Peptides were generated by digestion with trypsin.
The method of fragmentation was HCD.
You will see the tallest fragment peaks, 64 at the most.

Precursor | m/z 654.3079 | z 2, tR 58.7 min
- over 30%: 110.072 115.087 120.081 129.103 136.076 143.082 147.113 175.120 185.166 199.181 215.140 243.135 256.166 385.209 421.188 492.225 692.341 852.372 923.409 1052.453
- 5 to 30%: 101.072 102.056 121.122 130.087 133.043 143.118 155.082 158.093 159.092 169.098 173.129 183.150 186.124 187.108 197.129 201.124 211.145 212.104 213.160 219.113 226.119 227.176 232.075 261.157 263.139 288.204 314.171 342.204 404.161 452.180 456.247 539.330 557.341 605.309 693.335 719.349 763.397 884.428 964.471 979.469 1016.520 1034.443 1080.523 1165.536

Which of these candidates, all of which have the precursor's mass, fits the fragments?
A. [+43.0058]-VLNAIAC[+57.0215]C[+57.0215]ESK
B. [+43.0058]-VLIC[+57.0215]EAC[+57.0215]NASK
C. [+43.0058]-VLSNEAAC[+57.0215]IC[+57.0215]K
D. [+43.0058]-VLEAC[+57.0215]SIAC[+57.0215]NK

Chosen: D ([+43.0058]-VLEAC[+57.0215]SIAC[+57.0215]NK). Matching b and y ions: 5 for A, 5 for B, 5 for C and 14 for D.

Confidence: 99%
Labelled peaks: 102.056: immonium E; 115.087: a1; 129.103: y1-H2O; 130.087: y1-NH3; 133.043: immonium C(cam); 143.082: b1; 147.113: y1; 173.129: internal SI-CO; 201.124: internal SI; 215.140: internal LE-CO; 232.075: internal AC[+57.0215]; 243.135: internal LE; 256.166: b2; 261.157: y2; 314.171: internal LEA; 385.209: b3; 404.161: y3-NH3; 421.188: y3; 456.247: b4; 492.225: y4; 605.309: y5; 692.341: y6; 852.372: y7; 923.409: y8; 1034.443: y9-H2O; 1052.453: y9; 1165.536: y10